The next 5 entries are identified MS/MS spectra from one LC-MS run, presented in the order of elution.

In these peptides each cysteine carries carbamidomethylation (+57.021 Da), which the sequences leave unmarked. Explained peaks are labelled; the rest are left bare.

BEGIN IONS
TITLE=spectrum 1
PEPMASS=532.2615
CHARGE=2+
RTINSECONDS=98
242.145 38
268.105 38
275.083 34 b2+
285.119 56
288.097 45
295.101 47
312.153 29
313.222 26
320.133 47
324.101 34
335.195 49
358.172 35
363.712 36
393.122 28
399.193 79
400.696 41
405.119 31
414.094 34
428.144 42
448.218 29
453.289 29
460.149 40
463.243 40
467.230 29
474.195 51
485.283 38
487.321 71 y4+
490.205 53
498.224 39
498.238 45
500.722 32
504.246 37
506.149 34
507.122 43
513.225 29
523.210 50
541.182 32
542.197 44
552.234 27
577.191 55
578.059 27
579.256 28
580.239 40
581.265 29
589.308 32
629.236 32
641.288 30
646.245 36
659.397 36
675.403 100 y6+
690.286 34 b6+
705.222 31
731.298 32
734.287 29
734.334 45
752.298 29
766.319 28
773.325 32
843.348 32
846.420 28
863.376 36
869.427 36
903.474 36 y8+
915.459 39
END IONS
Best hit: CNNSTLQVK [fairly high, 90%]
Chemical formula: C42H74N14O16S
Bond coverage: 5 of 8

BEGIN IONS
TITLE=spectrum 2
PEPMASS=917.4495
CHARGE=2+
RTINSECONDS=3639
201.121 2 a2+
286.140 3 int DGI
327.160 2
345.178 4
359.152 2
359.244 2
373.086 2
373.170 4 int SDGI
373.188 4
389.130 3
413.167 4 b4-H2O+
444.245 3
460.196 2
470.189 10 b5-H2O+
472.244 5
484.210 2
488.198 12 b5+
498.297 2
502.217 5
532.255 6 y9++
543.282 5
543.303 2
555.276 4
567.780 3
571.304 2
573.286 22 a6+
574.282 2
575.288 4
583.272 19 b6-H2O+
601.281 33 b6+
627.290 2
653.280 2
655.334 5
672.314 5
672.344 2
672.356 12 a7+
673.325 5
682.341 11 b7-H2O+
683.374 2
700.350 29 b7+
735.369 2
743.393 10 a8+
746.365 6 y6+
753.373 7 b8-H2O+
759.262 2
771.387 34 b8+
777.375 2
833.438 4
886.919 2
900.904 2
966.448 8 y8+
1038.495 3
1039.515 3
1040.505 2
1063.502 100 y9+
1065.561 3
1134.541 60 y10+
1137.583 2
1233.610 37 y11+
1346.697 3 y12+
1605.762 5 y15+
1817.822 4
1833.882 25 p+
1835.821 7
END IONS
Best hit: EVSDGIVAPGYEEEALR [high, 99%]
Chemical formula: C79H124N20O30
Bond coverage: 7 of 16

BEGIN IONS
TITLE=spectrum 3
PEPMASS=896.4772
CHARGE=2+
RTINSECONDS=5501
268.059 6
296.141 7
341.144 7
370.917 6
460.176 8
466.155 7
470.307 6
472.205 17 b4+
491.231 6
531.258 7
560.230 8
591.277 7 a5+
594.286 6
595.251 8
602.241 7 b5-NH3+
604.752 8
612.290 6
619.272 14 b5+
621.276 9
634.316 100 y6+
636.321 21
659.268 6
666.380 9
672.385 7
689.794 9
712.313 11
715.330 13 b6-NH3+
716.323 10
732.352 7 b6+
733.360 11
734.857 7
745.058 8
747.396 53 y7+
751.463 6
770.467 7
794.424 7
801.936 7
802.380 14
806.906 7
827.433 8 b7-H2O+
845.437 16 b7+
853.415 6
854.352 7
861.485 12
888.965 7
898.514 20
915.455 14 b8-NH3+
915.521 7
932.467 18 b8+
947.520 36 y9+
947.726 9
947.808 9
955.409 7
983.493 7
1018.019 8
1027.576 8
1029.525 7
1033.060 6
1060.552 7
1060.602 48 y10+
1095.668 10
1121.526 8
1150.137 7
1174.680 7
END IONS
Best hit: IENDFLLSLLPSSSTR [fairly high, 90%]
Chemical formula: C79H130N20O27
Bond coverage: 7 of 15

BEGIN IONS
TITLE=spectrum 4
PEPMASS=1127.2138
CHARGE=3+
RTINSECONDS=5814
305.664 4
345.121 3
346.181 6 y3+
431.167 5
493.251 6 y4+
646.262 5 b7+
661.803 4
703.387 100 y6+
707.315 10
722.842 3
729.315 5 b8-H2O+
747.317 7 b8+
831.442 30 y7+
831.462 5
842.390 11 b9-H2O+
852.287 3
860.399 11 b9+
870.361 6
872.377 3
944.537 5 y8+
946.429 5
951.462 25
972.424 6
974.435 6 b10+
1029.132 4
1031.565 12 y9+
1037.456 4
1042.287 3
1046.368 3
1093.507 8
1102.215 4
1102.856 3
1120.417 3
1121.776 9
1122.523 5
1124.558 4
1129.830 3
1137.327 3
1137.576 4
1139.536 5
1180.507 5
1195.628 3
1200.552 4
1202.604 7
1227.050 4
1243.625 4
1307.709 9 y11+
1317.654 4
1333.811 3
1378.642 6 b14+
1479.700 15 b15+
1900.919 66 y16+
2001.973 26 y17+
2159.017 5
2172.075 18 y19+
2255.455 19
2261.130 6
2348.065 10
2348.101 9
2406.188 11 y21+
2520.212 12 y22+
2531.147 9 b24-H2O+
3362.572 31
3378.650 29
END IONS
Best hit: DVTSGEGTINFSGLTPGM(+15.99)EYIYSLQPLFNGR [fairly high, 90%]
Chemical formula: C150H227N37O50S
Bond coverage: 14 of 30

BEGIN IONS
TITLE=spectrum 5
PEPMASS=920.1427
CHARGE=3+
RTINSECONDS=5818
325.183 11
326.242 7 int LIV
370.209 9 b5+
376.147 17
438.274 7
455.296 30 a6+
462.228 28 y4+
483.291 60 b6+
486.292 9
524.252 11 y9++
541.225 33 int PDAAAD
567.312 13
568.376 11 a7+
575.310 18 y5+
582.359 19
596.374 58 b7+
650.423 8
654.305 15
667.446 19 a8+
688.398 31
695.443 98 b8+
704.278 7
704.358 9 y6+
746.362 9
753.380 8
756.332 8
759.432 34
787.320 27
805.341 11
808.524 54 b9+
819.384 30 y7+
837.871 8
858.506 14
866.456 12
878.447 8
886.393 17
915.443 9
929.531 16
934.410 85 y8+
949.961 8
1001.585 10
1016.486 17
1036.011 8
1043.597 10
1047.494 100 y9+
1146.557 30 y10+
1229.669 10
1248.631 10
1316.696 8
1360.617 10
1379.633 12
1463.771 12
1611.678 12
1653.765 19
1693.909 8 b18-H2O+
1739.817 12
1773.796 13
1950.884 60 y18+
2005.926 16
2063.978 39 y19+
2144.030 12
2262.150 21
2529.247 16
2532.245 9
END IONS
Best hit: GGAALLIVLPDAAADYTVIDDEISAER [fairly high, 90%]
Chemical formula: C121H196N30O43
Bond coverage: 12 of 26

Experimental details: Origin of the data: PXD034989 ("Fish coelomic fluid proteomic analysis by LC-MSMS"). Protease: trypsin. Instrument for these spectra: timsTOF Pro.